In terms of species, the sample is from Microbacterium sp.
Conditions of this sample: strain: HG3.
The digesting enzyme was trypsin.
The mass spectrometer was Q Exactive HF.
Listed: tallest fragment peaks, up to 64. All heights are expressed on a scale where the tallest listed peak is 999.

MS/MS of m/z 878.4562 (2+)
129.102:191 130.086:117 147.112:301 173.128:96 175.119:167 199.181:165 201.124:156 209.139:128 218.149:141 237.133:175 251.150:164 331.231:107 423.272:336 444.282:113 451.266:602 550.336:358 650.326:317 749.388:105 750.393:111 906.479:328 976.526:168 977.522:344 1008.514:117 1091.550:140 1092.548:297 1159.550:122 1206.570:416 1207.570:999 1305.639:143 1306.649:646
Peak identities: y1+ 175.119 | y6+ 650.326 | y7+ 749.388 | y10+ 976.526 | y11+ 1091.550 | y12+ 1206.570 | y13+ 1305.639 | b2+ 201.124 | b4+ 451.266 | b5+ 550.336 | a2+ 173.128 | a4+ 423.272
Candidate sequences:
1. VTLHVDDAGVVGPYASR (0.99)
Elemental formula: C77H122N22O25
Intensity explained: 40%
Neutral mass: 1754.898 Da
Order not fixed by the main ion series: V1-T2, L3-H4, A8-V10, G12-S16